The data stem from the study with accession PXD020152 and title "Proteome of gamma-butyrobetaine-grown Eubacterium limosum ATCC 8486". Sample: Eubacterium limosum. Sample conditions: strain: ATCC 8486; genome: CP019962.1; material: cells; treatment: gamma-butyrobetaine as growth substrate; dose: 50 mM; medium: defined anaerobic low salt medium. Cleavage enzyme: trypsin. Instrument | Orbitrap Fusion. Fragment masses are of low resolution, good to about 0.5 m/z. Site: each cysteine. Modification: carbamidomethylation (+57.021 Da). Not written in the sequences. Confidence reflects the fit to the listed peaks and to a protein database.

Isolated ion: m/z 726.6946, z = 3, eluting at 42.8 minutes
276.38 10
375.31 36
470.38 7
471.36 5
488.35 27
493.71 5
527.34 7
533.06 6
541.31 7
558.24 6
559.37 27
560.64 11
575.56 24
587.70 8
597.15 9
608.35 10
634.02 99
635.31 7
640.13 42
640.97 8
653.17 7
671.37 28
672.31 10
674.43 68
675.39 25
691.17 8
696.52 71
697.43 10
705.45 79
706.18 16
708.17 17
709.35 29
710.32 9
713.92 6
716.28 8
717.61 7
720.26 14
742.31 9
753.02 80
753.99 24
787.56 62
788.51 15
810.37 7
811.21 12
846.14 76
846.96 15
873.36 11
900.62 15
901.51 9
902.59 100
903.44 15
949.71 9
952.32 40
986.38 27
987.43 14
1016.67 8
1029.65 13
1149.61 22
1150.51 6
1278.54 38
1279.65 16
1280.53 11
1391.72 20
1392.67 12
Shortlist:
* PSEDEISDIYELIDAIVEK, probability 0.99
Calculated mass: 2177.0627 Da; Error: -0.3 ppm; Intensity explained: 68%; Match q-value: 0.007; Order not shown by the fragments: P1-E5, S7-D8
Ion assignments:
y_3 375.31
y_4-H2O 470.38
y_4 488.35
b_9++ 493.71
b_5 558.24
y_5 559.37
b_10++ 575.56
y_10++ 597.15
b_11++ 640.13
b_6 671.37
b_6 M+1 672.31
y_6 674.43
y_6 M+1 675.39
b_12++ 696.52
b_13++ 753.02
y_7 787.56
y_7 M+1 788.51
b_14++ 810.37
y_14++ 811.21
b_15++ 846.14
b_8 873.36
y_8 900.62
y_8 M+1 901.51
b_16++ 902.59
b_17++ 952.32
b_9 986.38
b_9 M+1 987.43
b_18++ 1016.67
y_9 1029.65
b_10 1149.61
b_10 M+1 1150.51
b_11 1278.54
b_11 M+1 1279.65
b_12 1391.72
b_12 M+1 1392.67